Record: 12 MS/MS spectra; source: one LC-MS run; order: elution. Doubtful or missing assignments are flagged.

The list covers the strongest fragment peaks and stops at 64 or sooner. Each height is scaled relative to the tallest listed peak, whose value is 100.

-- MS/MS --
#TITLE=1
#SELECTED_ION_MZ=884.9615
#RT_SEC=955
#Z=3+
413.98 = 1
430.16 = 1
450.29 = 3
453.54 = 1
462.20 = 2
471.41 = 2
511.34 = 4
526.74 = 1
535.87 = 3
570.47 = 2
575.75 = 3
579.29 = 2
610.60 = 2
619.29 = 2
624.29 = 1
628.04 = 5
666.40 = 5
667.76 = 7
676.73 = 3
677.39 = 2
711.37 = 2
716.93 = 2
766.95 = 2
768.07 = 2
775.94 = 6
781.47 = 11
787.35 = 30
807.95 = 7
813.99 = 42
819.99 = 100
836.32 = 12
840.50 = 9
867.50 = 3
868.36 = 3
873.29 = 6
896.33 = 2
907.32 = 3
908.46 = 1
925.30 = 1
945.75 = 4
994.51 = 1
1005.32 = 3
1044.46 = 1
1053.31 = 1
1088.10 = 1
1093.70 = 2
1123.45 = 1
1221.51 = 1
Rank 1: no reliable match

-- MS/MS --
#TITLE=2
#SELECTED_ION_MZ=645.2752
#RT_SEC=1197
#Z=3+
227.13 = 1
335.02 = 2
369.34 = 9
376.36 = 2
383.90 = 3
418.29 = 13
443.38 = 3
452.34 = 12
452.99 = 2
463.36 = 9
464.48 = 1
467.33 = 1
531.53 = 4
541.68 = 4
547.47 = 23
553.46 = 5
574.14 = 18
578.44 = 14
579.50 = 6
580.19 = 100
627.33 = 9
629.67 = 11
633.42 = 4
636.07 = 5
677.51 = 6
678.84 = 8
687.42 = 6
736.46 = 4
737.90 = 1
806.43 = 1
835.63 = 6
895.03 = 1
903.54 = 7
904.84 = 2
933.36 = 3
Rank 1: unassigned

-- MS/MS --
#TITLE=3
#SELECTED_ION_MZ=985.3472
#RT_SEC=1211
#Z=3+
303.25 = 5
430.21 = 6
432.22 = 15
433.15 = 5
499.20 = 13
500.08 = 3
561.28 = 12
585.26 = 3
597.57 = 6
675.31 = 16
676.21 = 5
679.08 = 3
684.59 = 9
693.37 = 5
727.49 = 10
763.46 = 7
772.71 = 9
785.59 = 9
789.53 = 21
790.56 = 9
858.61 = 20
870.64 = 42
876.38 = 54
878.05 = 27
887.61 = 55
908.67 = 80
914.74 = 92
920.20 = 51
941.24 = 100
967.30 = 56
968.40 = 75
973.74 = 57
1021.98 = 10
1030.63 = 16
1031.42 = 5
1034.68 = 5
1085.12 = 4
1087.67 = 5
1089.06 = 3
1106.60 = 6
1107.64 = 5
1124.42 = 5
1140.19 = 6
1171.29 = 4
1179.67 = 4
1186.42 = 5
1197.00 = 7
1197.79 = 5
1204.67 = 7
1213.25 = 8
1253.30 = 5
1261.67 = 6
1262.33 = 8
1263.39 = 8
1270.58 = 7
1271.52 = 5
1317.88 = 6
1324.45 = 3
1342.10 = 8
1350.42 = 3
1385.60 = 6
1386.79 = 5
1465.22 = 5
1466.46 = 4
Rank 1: (tmt)-EAS(ph)PSNSC(cam)QDS(ph)T(ph)DTESNNEEQR
Estimated probability: 0.20
Next best: (tmt)-EAS(ph)PSNSC(cam)QDS(ph)TDT(ph)ESNNEEQR, probability 0.15; (tmt)-EAS(ph)PSNS(ph)C(cam)QDS(ph)TDTESNNEEQR, probability 0.10; (tmt)-EAS(ph)PS(ph)NSC(cam)QDS(ph)TDTESNNEEQR, probability 0.05; something unlisted, probability 0.50
Fragment assignments for the first candidate: 303.25 -> y2, 430.21 -> b2, 432.22 -> y3, 433.15 -> y3 isotope, 499.20 -> b3-H3PO4, 500.08 -> b3-H3PO4 isotope, 561.28 -> y4, 675.31 -> y5, 785.59 -> y12 2+, 789.53 -> y6, 790.56 -> y6 isotope, 876.38 -> y7, 1030.63 -> y16 2+, 1106.60 -> y9, 1107.64 -> y9 isotope, 1124.42 -> b8-H2O, 1179.67 -> y19 2+, 1213.25 -> b19-H3PO4 2+, 1270.58 -> b9, 1271.52 -> b9 isotope, 1385.60 -> b10, 1386.79 -> b10 isotope

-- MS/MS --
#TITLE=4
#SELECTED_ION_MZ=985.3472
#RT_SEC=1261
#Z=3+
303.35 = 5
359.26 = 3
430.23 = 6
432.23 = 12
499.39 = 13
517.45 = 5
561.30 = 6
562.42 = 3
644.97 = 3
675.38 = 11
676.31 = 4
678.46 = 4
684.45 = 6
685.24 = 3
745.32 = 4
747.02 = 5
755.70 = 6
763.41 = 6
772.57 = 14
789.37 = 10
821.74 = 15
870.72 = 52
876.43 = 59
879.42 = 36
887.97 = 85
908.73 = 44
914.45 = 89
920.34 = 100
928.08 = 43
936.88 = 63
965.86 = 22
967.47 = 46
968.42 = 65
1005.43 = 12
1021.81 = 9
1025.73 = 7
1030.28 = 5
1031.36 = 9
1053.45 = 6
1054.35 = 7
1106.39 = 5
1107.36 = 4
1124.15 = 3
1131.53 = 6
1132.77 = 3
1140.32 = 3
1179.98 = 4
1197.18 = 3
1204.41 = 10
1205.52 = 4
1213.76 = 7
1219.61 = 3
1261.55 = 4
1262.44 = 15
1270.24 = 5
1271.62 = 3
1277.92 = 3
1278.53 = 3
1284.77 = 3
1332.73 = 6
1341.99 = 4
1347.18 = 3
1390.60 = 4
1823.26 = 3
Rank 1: (tmt)-EAS(ph)PS(ph)NSC(cam)QDS(ph)TDTESNNEEQR
Estimated probability: 0.15
Next best: (tmt)-EAS(ph)PSNS(ph)C(cam)QDS(ph)TDTESNNEEQR, probability 0.15; (tmt)-EAS(ph)PS(ph)NSC(cam)QDST(ph)DTESNNEEQR, probability 0.15; (tmt)-EAS(ph)PSNS(ph)C(cam)QDST(ph)DTESNNEEQR, probability 0.15; something unlisted, probability 0.40
Fragment assignments for the first candidate: 359.26 -> b1, 430.23 -> b2, 432.23 -> y3, 499.39 -> b3-H3PO4, 561.30 -> y4, 562.42 -> y4 isotope, 675.38 -> y5, 745.32 -> y12 2+, 763.41 -> b5-H3PO4, 789.37 -> y6, 876.43 -> y7, 1005.43 -> y8, 1106.39 -> y9, 1107.36 -> y9 isotope, 1140.32 -> b17 2+, 1204.41 -> b8-H2O, 1205.52 -> b8-H2O isotope, 1277.92 -> b20-H3PO4 2+, 1390.60 -> b21 2+

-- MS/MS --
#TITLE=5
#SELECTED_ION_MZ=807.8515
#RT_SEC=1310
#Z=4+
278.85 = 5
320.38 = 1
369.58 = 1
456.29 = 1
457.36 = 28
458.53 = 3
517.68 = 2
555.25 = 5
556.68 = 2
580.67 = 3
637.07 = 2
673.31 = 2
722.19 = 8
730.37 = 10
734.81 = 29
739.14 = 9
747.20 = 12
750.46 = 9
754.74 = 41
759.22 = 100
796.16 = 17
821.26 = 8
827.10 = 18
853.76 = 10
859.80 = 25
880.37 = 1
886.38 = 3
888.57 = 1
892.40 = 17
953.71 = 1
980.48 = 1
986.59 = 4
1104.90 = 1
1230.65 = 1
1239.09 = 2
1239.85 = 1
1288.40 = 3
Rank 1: (tmt)-SGT(ph)PPRQGS(ph)ITS(ph)PQANEQSVT(ph)PQRR
Estimated probability: 0.30
Next best: (tmt)-S(ph)GTPPRQGS(ph)ITS(ph)PQANEQSVT(ph)PQRR, probability 0.20; (tmt)-SGT(ph)PPRQGSITS(ph)PQANEQS(ph)VT(ph)PQRR, probability 0.05; (tmt)-SGT(ph)PPRQGS(ph)ITS(ph)PQANEQS(ph)VTPQRR, probability 0.05; something unlisted, probability 0.40
Fragment assignments for the first candidate: 278.85 -> y4 2+, 457.36 -> b3-H3PO4, 458.53 -> b3-H3PO4 isotope, 555.25 -> b3, 637.07 -> b10-H3PO4 2+, 747.20 -> y12 2+ or y13-H3PO4 2+, 796.16 -> y13 2+, 853.76 -> y21-H2O 3+, 892.40 -> y22 3+, 986.59 -> y16 2+

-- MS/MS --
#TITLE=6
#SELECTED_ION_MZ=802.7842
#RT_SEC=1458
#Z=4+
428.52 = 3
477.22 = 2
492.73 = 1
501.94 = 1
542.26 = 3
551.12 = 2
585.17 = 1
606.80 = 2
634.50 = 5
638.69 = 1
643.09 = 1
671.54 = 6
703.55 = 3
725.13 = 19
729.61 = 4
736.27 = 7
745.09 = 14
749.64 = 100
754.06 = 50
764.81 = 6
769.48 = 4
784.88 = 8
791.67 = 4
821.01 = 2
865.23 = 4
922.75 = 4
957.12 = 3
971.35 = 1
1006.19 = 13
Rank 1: (tmt)-AFGES(ph)S(ph)TES(ph)DEEEEEGC(cam)GHTHC(cam)VR
Estimated probability: 0.40
Next best: (tmt)-AFGES(ph)ST(ph)ES(ph)DEEEEEGC(cam)GHTHC(cam)VR, probability 0.20; (tmt)-AFGESS(ph)T(ph)ES(ph)DEEEEEGC(cam)GHTHC(cam)VR, probability 0.15; (tmt)-AFGES(ph)S(ph)T(ph)ESDEEEEEGC(cam)GHTHC(cam)VR, probability 0.05; something unlisted, probability 0.20
Fragment assignments for the first candidate: 477.22 -> a3, 542.26 -> y9 2+, 703.55 -> b5-H3PO4, 821.01 -> b12-H3PO4 2+, 957.12 -> y16-H3PO4 2+, 971.35 -> b7-H3PO4, 1006.19 -> y16 2+

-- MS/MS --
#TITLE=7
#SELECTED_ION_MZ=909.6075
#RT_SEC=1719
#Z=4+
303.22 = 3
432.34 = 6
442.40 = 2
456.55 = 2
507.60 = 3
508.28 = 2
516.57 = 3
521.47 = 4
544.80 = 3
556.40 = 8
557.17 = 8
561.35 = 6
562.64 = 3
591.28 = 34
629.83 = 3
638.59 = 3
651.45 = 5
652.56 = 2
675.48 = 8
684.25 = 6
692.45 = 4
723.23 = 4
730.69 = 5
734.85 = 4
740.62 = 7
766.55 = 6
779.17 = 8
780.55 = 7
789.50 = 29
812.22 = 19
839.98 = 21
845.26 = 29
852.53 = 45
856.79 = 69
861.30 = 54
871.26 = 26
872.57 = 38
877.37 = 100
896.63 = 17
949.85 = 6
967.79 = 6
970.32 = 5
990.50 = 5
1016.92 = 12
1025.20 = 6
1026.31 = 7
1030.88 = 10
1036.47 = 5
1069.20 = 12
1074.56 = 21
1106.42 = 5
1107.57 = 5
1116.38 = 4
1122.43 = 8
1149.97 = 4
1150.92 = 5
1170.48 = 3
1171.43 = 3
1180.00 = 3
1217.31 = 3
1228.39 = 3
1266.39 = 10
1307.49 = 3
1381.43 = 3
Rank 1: (tmt)-LVPSEREAS(ph)PS(ph)NSC(cam)QDSTDTES(ph)NNEEQR
Estimated probability: 0.10
Next best: (tmt)-LVPSEREAS(ph)PS(ph)NSC(cam)QDS(ph)TDTESNNEEQR, probability 0.10; (tmt)-LVPSEREAS(ph)PS(ph)NSC(cam)QDST(ph)DTESNNEEQR, probability 0.10; (tmt)-LVPSEREAS(ph)PSNS(ph)C(cam)QDSTDTES(ph)NNEEQR, probability 0.10; something unlisted, probability 0.60
Fragment assignments for the first candidate: 303.22 -> y2, 432.34 -> y3, 442.40 -> b2, 544.80 -> y9-H3PO4 2+, 556.40 -> b8 2+, 561.35 -> y4, 591.28 -> b9-H3PO4 2+, 675.48 -> y5, 789.50 -> y6, 872.57 -> b13 2+, 990.50 -> y16 2+, 1016.92 -> b15 2+, 1025.20 -> b16-H3PO4 2+

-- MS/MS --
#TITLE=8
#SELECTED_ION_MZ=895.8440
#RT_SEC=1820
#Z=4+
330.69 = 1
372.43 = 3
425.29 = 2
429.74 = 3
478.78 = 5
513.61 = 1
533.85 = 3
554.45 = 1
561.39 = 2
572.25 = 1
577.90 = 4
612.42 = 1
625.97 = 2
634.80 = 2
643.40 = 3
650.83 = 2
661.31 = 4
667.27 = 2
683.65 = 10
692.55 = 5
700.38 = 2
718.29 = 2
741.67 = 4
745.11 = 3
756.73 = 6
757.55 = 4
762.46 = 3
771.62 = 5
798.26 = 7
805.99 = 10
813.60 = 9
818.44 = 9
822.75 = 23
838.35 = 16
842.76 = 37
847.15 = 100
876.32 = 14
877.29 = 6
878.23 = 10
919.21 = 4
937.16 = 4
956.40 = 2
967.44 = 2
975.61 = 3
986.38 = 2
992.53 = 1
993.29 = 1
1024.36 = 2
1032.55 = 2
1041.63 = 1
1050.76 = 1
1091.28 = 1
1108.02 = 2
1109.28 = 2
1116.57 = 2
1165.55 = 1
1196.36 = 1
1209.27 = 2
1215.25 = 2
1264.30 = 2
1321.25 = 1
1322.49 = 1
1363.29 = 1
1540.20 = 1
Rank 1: (tmt)-GHHVT(ph)DS(ph)ENDEPLNLNAS(ph)DSES(ph)EELHR
Estimated probability: 0.50
Next best: (tmt)-GHHVT(ph)DS(ph)ENDEPLNLNAS(ph)DS(ph)ESEELHR, probability 0.30; (tmt)-GHHVT(ph)DS(ph)ENDEPLNLNASDS(ph)ES(ph)EELHR, probability 0.15
Fragment assignments for the first candidate: 372.43 -> b5-H3PO4 2+, 429.74 -> b6-H3PO4 2+, 478.78 -> b6 2+, 533.85 -> y8 2+, 577.90 -> b8-H3PO4 2+, 661.31 -> y11-H3PO4 2+, 683.65 -> b15 3+ or b9 2+, 692.55 -> b10-H3PO4 2+, 718.29 -> y12-H3PO4 2+, 756.73 -> b11-H3PO4 2+, 805.99 -> b11 2+, 919.21 -> b14-H3PO4 2+, 975.61 -> b15-H3PO4 2+, 1024.36 -> b15 2+, 1264.30 -> y21-H3PO4 2+

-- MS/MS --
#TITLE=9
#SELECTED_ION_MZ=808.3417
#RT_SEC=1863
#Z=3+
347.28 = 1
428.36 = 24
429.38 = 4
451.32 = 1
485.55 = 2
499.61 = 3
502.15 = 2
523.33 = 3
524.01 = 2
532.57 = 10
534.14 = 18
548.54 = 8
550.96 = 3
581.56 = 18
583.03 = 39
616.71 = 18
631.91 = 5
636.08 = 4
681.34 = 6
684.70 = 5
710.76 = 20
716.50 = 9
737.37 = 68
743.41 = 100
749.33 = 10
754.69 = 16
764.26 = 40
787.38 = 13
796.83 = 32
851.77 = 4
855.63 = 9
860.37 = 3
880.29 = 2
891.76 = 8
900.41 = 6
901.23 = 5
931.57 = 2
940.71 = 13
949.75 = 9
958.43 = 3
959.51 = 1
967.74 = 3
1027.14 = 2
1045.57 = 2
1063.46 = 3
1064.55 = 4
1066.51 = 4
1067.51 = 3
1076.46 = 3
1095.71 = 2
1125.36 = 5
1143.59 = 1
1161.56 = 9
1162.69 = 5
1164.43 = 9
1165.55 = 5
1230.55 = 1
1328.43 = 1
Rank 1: (tmt)-AM(ox)VS(ph)PFHS(ph)PPSTPSS(ph)PGVR
Estimated probability: 0.70
Next best: (tmt)-AM(ox)VS(ph)PFHS(ph)PPST(ph)PSSPGVR, probability 0.15; (tmt)-AM(ox)VS(ph)PFHS(ph)PPSTPS(ph)SPGVR, probability 0.15
Fragment assignments for the first candidate: 428.36 -> y4, 429.38 -> y4 isotope, 499.61 -> b7-H3PO4 2+, 548.54 -> b7 2+, 581.56 -> y11 2+, 583.03 -> b8-H3PO4 2+, 681.34 -> y7-H3PO4, 855.63 -> y15 2+, 860.37 -> b6-H3PO4, 880.29 -> y8, 949.75 -> b15-H3PO4 2+, 958.43 -> b6, 959.51 -> b6 isotope, 1063.46 -> y11-H3PO4, 1064.55 -> y10, 1066.51 -> b17-H2O 2+, 1161.56 -> y11, 1162.69 -> y11 isotope, 1164.43 -> b8-H3PO4, 1165.55 -> b8-H3PO4 isotope, 1230.55 -> y12-H3PO4

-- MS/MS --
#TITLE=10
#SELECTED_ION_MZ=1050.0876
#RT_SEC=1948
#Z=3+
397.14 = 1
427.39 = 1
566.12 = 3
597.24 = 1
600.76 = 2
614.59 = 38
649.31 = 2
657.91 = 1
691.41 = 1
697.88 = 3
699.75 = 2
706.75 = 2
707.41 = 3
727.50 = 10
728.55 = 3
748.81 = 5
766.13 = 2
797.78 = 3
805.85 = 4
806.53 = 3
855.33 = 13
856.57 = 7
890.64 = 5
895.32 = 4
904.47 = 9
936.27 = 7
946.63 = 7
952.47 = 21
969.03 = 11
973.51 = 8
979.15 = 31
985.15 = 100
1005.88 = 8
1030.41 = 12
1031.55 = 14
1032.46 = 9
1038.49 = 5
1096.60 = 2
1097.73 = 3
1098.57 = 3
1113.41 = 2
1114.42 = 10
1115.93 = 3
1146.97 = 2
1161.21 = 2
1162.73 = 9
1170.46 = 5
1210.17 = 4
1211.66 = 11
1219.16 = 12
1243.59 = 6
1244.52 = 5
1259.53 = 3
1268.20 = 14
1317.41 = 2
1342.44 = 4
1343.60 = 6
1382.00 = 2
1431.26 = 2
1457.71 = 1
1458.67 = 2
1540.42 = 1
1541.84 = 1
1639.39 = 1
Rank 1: (tmt)-S(ph)QT(ph)TTERDSDT(ph)DVEEEELPVENR
Estimated probability: 0.30
Next best: (tmt)-S(ph)QTT(ph)TERDSDT(ph)DVEEEELPVENR, probability 0.25; (tmt)-S(ph)QTTT(ph)ERDSDT(ph)DVEEEELPVENR, probability 0.10; (tmt)-SQT(ph)T(ph)TERDSDT(ph)DVEEEELPVENR, probability 0.05; something unlisted, probability 0.30
Fragment assignments for the first candidate: 427.39 -> b2-H3PO4, 614.59 -> y5, 649.31 -> b9-H3PO4 2+, 706.75 -> b10-H3PO4 2+, 727.50 -> y6, 728.55 -> y6 isotope, 797.78 -> b11-H3PO4 2+, 969.03 -> b14-H3PO4 2+, 985.15 -> y8, 1114.42 -> y9, 1146.97 -> b16 2+, 1162.73 -> b17-H3PO4 2+ or y19-H2O 2+, 1211.66 -> b17 2+, 1219.16 -> b18-H3PO4 2+, 1243.59 -> y10, 1244.52 -> y10 isotope, 1268.20 -> b18 2+, 1382.00 -> b21-H3PO4 2+, 1457.71 -> y12

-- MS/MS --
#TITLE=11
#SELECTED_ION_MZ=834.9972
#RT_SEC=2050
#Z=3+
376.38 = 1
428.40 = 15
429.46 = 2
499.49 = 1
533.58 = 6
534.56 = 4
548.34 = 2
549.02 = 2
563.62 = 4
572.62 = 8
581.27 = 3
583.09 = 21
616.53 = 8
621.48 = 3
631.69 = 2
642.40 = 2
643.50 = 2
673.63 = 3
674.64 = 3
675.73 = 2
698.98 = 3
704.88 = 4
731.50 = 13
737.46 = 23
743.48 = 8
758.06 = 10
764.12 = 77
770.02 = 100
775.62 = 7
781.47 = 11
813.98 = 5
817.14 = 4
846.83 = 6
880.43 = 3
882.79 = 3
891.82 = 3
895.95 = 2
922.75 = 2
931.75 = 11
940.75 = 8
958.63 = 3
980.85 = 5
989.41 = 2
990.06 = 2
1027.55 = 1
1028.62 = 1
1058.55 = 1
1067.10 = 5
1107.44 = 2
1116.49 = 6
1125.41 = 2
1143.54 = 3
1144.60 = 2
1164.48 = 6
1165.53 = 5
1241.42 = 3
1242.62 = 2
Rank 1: (tmt)-AM(ox)VS(ph)PFHS(ph)PPS(ph)TPSS(ph)PGVR
Estimated probability: 0.40
Next best: (tmt)-AM(ox)VS(ph)PFHS(ph)PPST(ph)PSS(ph)PGVR, probability 0.30; (tmt)-AM(ox)VS(ph)PFHS(ph)PPS(ph)T(ph)PSSPGVR, probability 0.10; (tmt)-AM(ox)VS(ph)PFHS(ph)PPS(ph)TPS(ph)SPGVR, probability 0.05
Fragment assignments for the first candidate: 428.40 -> y4, 429.46 -> y4 isotope, 548.34 -> b7 2+, 583.09 -> b8-H3PO4 2+, 621.48 -> y11 2+, 704.88 -> y12 2+, 764.12 -> y13-H2O 2+, 813.98 -> b12-H3PO4 2+, 880.43 -> y8, 958.63 -> b6, 989.41 -> b15-H3PO4 2+, 1143.54 -> y11-H3PO4, 1164.48 -> b8-H3PO4, 1165.53 -> b8-H3PO4 isotope, 1241.42 -> y11

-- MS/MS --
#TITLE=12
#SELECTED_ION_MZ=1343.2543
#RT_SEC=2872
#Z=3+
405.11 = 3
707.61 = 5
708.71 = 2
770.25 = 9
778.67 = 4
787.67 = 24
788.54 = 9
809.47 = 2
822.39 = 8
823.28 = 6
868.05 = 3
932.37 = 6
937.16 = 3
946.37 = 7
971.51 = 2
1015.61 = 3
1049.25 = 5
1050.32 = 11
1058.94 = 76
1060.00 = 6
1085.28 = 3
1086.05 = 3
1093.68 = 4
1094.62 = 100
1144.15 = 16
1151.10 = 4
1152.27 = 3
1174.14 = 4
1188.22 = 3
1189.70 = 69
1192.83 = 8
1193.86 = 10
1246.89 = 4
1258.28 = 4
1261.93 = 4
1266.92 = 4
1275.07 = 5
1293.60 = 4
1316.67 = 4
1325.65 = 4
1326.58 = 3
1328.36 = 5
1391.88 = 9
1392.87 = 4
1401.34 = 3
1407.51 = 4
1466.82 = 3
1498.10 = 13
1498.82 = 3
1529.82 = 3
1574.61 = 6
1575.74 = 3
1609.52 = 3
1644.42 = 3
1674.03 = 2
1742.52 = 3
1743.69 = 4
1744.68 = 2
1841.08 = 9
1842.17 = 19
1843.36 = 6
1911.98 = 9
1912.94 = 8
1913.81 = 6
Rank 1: (tmt)-LAS(ph)PSGS(ph)TS(ph)SGLEVVAPEGTSAPGGGPGTLDDSATIC(cam)R
Estimated probability: 0.25
Next best: (tmt)-LAS(ph)PSGS(ph)TSS(ph)GLEVVAPEGTSAPGGGPGTLDDSATIC(cam)R, probability 0.20; (tmt)-LAS(ph)PSGSTS(ph)S(ph)GLEVVAPEGTSAPGGGPGTLDDSATIC(cam)R, probability 0.15; (tmt)-LASPS(ph)GS(ph)TS(ph)SGLEVVAPEGTSAPGGGPGTLDDSATIC(cam)R, probability 0.05; something unlisted, probability 0.35
Fragment assignments for the first candidate: 787.67 -> y16 2+, 971.51 -> b7-H2O, 1050.32 -> y9, 1058.94 -> y22 2+, 1743.69 -> b15-H3PO4, 1744.68 -> b15-H3PO4 isotope, 1911.98 -> b17-H3PO4

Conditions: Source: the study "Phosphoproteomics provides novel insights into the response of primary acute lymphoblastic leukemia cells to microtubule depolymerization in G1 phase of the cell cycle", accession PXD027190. In terms of species, the sample is from Homo sapiens. Sample conditions: strain: ALL-5 primary acute lymphoblastic leukemia cells; material: cells (G1 phase, elutriated); health: acute lymphoblastic leukemia; medium: Iscove's Modified Dulbecco's Medium with supplements; extract: phosphopeptide enriched (TiO2 and Fe-NTA). Digestion enzyme: trypsin. The instrument used was Orbitrap Fusion Lumos. Fragment masses are of low resolution, good to about 0.5 m/z.